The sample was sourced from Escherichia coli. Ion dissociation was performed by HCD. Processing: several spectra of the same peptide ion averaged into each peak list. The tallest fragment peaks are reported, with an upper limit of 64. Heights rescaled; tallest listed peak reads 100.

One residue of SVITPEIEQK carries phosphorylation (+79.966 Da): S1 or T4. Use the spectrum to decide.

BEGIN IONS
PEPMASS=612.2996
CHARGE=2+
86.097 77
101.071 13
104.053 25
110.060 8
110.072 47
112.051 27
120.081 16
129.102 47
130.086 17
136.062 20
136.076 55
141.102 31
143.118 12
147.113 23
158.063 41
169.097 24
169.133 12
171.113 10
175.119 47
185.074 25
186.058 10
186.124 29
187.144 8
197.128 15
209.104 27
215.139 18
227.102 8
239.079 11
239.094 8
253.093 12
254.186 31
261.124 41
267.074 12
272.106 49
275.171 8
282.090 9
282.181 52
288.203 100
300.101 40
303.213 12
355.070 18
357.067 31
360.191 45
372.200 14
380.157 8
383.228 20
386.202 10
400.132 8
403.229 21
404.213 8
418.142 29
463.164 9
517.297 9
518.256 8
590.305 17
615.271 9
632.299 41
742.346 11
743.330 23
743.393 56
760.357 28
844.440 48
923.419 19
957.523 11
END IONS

S1 fits b2 at 267.074, y7 at 844.440 and y8 at 957.523; the alternative, T4, fails to. S[Phospho]VITPEIEQK, with S1 as the site.

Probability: 0.99
Matched peaks: y1 (147.113), y2 (275.171), y3 (404.213), y4 (517.297), y6 (743.393), y6^2+ (372.200), y7 (844.440), y8 (957.523), b2 (267.074), b3 (380.157), y1-18 (129.102), y1-17 (130.086), y3-18 (386.202), b2-98 (169.097), b3-98 (282.181), b4-98 (383.228), a2 (239.079), imm(L/I) (86.097), imm(Q) (101.071)